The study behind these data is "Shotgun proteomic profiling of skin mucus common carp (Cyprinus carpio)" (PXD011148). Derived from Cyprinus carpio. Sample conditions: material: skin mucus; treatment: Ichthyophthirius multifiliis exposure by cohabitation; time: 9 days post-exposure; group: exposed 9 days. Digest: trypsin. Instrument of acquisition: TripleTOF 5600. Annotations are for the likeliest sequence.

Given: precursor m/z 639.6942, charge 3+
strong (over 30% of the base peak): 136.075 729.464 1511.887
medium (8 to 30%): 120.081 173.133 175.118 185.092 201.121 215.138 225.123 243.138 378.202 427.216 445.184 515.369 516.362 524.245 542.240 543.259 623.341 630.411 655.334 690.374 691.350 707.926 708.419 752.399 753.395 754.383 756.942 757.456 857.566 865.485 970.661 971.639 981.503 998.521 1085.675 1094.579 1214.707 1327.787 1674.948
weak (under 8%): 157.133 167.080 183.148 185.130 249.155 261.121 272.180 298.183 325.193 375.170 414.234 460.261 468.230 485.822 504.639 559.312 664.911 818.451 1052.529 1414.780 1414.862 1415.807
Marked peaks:
| m/z | ion |
|---|---|
| 175.118 | y1 +R |
| 515.369 | y4 +KVI |
| 729.464 | y6 +VD |
| 857.566 | y7 +K |
| 485.822 | y8^2 +L |
| 1085.675 | y9 +D |
| 1214.707 | y10 +E |
| 1327.787 | y11 +L |
| 707.926 | y12^2 +S |
| 1511.887 | y13 +P |
| 1674.948 | y14 +Y |
| 243.138 | b2 +(ac)-SL |
| 225.123 | b2-H2O |
| 215.138 | a2 |
| 378.202 | a3 |
| 185.092 | internal PS |
| 655.334 | internal PSLEDL |
| 136.075 | Y immonium |
Call: (ac)-SLYPSLEDLKVDKVIR
Confidence: 99%
Modifications: acetylation on the N-terminus; Theoretical neutral mass: 1916.0619 Da; Bonds covered: 11 of 15; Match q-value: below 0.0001